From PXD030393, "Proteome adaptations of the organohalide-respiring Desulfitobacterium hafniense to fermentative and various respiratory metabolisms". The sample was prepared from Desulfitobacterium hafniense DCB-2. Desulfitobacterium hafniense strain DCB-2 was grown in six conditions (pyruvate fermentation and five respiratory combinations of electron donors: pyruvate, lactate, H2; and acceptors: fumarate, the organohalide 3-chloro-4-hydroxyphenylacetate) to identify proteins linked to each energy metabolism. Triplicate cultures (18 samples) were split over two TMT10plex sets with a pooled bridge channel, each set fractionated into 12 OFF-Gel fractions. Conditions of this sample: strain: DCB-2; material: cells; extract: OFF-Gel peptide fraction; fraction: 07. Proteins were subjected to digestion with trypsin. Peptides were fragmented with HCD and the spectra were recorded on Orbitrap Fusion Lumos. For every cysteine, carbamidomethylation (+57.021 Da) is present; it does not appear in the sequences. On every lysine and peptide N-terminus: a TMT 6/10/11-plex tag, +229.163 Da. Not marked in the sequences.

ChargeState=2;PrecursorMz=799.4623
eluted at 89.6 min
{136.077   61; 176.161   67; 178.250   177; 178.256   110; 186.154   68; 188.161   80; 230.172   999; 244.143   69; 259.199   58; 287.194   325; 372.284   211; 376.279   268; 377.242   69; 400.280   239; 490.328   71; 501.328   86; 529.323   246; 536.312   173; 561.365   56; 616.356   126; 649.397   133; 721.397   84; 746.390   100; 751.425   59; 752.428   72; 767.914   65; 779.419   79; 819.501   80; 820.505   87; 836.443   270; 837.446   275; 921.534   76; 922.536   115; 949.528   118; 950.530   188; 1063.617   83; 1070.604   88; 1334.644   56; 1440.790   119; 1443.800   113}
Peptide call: GLESYGIICK
Est. probability: 0.99
Mods: only the fixed ones
Formula: C66[13C]8H122N14[15N]2O20S
Precursor error: +9.3 ppm
Bonds covered: 9 of 9
Protein: Metal-binding protein (Dhaf_4575, B8FWS8)
Precursor neutral mass: 1596.910 Da
Peak annotations: 136.08: Y immonium | 230.17: intact tag | 259.20: a1 | 287.19: b1 | 372.28: a2 | 376.28: y1 | 400.28: b2 | 501.33: a3 | 529.32: b3 | 536.31: y2 | 616.36: b4 | 649.40: y3 | 751.43: a5 | 779.42: b5 | 819.50: y5 | 836.44: b6 | 837.45: b6 iso1 | 921.53: a7 | 949.53: b7